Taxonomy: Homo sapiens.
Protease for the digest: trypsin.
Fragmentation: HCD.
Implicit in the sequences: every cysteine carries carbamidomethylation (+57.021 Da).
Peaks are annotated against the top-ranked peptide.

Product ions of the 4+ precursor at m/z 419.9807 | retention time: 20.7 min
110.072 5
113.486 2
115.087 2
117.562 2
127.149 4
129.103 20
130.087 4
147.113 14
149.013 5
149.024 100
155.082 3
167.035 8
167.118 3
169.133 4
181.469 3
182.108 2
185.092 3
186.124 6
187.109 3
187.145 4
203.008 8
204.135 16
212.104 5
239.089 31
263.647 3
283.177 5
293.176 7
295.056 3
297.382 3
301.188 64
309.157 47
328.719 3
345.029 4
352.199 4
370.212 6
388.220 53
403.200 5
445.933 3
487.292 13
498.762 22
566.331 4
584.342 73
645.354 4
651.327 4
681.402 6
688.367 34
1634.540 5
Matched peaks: 147.113 y(1) +K, 204.135 y(2) +G, 301.188 y(3) +P, 388.220 y(4) +S, 487.292 y(5) +V, 584.342 y(6) +P, 681.402 y(7) +P, 688.367 b(5), 498.762 b(8)^2+ +PPN, 645.354 b(11)^2+ +PPV, 129.103 y(1)-H2O, 130.087 y(1)-NH3, 186.124 y(2)-H2O, 187.109 y(2)-NH3, 283.177 y(3)-H2O, 370.212 y(4)-H2O, 566.331 y(6)-H2O, 155.082 internal-PG, 185.092 internal-SP, 212.104 internal-PN, 309.157 internal-PPN, 110.072 immonium H
Likeliest peptide: KRHEHPPNPPVSPGK [confident]
Mods: none; Calculated mass: 1675.8907 Da; Precursor mass error: +1.8 ppm; Matched intensity: 65%; Organism: Homo sapiens